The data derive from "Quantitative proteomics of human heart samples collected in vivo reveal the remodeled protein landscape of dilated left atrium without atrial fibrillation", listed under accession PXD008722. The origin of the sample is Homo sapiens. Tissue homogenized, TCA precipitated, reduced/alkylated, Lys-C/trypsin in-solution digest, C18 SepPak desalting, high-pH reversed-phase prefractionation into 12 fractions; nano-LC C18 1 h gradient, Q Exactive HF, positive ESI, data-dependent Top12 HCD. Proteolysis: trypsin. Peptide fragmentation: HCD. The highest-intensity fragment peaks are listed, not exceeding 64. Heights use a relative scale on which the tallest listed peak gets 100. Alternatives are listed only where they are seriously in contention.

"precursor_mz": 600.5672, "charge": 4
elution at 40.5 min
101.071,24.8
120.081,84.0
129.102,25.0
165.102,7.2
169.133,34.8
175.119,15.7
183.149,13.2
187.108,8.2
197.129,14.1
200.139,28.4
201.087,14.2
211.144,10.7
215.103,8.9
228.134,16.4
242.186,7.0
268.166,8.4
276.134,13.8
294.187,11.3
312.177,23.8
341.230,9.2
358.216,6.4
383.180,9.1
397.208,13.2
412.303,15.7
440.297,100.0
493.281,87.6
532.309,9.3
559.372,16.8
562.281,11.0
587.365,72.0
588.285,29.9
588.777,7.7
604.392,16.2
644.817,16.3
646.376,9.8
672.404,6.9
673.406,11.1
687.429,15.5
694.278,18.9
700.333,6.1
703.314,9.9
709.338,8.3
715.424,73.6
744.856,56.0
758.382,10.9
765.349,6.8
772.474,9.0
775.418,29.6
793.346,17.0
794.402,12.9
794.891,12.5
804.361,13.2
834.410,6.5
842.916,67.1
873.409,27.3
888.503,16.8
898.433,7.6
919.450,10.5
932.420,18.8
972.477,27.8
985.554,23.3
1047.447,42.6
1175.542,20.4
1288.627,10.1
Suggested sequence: RALVFQPVAELKDQTDFEHR (99%)
Mass error: +0.1 ppm; Cleavages seen: 15 of 19; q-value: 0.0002; From protein: ATP-dependent 6-phosphofructokinase, muscle type (PFKM, P08237); Protein's organism: Homo sapiens
Peaks accounted for:
101.071: imm Q
120.081: imm F
169.133: int. PV-CO
175.119: y1
197.129: int. PV
201.087: int. AE
242.186: int. LK
268.166: int. PVA
276.134: int. FQ
294.187: b5++
312.177: y2
341.230: b3
358.216: b6++
397.208: int. PVAE
412.303: a4
440.297: b4
559.372: a5
562.281: y14+++
587.365: b5
588.285: y4
644.817: y10++
687.429: a6
700.333: y11-H2O++
703.314: y5
709.338: y11++
715.424: b6
744.856: y12++
804.361: y6
834.410: y14-NH3++
842.916: y14++
898.433: y15-NH3++
932.420: y7
1047.447: y8
1175.542: y9
1288.627: y10